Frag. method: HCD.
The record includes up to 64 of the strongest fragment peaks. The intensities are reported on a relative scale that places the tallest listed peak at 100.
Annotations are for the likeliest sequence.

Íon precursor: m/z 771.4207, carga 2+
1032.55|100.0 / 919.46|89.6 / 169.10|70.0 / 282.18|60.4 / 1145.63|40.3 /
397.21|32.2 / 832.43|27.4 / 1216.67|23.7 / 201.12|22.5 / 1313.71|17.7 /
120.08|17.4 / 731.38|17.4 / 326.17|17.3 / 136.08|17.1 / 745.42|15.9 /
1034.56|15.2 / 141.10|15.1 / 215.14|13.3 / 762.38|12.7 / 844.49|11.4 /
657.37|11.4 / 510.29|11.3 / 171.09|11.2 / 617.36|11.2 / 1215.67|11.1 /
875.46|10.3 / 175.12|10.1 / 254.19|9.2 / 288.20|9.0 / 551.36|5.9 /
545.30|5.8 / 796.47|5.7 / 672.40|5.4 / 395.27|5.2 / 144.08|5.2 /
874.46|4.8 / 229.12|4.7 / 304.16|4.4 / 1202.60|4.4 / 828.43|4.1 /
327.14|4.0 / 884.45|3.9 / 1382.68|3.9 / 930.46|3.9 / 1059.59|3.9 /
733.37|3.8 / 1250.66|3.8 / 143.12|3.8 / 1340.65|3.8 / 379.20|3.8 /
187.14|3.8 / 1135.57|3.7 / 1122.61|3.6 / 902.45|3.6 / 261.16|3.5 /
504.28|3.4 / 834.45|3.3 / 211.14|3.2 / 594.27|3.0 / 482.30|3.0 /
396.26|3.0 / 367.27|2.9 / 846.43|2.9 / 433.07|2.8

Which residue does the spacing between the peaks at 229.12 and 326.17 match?
The residue matching the gap of 97.05 is proline (P), residue mass 97.05.

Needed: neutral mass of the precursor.
Applying (m/z − 1.00728) × 2 yields 1540.827 Da.

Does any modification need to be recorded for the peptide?
No, there is none to report.

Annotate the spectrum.
1032.55 [y8], 919.46 [y7], 169.10 [internal-PA], 282.18 [internal-LPA], 1145.63 [y9], 397.21 [b4], 832.43 [y6], 1216.67 [y10], 201.12 [a2], 1313.71 [y11], 731.38 [y5], 326.17 [b3], 141.10 [internal-PA-CO], 657.37 [y11^2], 510.29 [b5], 175.12 [y1], 288.20 [y2], 545.30 [y4], 395.27 [internal-LPAI], 229.12 [b2], 379.20 [b4-H2O], 211.14 [internal-LP], 482.30 [a5]

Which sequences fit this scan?
DLPAIISTWQELR, 99%

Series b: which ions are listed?
b2, b3, b4 and b5.

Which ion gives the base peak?
The ion at m/z 1032.55 is y8, corresponding to the last 8 residues (ISTWQELR), charge 1+.